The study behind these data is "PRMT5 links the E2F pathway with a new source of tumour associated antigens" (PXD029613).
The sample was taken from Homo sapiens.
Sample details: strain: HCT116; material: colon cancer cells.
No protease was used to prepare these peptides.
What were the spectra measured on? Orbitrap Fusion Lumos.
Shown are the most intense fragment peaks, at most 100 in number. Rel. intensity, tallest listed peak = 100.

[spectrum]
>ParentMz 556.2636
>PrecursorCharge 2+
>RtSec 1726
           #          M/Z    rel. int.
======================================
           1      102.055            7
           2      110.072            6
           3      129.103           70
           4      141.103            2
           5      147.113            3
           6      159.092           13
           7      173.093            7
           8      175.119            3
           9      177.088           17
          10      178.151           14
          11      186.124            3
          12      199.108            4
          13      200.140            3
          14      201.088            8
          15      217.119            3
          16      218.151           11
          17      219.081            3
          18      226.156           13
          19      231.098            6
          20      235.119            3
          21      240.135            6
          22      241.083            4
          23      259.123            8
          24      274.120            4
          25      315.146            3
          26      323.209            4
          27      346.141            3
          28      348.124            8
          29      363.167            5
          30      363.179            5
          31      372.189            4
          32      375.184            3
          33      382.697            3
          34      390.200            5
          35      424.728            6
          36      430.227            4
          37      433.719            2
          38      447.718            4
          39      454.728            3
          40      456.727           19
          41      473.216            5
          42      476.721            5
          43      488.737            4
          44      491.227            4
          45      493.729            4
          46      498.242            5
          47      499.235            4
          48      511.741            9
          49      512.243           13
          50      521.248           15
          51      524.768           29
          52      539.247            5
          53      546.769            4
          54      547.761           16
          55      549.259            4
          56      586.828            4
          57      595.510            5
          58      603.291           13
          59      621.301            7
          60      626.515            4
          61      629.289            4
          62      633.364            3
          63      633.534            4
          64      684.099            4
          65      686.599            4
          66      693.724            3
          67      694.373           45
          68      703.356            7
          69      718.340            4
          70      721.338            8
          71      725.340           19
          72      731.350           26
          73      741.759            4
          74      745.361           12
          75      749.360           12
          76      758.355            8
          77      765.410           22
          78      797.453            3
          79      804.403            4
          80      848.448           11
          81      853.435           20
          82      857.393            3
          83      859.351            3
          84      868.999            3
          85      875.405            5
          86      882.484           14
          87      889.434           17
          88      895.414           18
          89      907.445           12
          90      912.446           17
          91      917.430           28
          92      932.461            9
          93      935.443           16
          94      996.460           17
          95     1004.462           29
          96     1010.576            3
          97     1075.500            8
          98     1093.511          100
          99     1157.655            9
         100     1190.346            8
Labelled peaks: 177.088 y2, 363.167 y3, 491.227 y4, 725.340 y6, 853.435 y7, 621.301 b5, 749.360 b6, 375.184 b6^2, 935.443 b7, 511.741 b8^2, 473.216 y4-H2O, 241.083 b2-H2O, 603.291 b5-H2O, 731.350 b6-H2O, 917.430 b7-H2O, 1004.462 b8-H2O, 102.055 a1, 231.098 a2, 907.445 a7, 363.179 int. PHQ, 549.259 int. PHQW, 110.072 imm. H, 159.092 imm. W
Likeliest peptide: EEKPHQWSA
Assignment confidence: 0.99
Formula: C49H70N14O16; Monoisotopic mass: 1110.5094 Da; Error: +2.9 ppm; Matched intensity: 27%; Backbone bonds with an ion: 6 of 8; From protein: Zinc finger protein 322 (ZNF322, Q6U7Q0); Neutral mass: 1110.513 Da; Order not fixed by the main ion series: P4-H5